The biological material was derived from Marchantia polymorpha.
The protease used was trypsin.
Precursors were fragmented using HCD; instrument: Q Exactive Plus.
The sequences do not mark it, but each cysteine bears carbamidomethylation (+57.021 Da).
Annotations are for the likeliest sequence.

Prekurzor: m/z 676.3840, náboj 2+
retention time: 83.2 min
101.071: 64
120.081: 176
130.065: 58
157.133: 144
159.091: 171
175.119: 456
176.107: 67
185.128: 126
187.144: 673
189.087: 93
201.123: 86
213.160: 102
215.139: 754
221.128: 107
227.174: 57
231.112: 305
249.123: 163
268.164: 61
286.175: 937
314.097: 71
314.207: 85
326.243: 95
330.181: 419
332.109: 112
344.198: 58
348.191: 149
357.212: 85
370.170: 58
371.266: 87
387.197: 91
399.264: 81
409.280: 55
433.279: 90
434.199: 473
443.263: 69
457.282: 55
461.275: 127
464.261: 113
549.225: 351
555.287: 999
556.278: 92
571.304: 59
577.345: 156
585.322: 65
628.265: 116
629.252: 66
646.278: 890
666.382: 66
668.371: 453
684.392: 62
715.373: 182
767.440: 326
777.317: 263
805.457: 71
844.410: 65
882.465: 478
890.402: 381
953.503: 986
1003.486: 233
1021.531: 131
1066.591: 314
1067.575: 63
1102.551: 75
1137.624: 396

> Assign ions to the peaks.
y5 555.287; y9 953.503; b3 286.175; b2 215.139; a2 187.144; y8 882.465; y1 175.119; y6 668.371; y11 1137.624; y7 767.440; y10 1066.591; int(LA-CO) 157.133; int(LA) 185.128; int(VL) 213.160; y3 387.197; a4 371.266; b4 399.264; b7-H2O 666.382; b6 585.322; b7 684.392; b3-H2O 268.164; y3-NH3 370.170

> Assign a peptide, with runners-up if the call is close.
#1 TLAIADVLPAPDR - 99%

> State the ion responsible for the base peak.
At m/z 555.287: y5, corresponding to the last 5 residues (PAPDR), charge 1+.

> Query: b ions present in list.
b2, b3, b4, b6 and b7.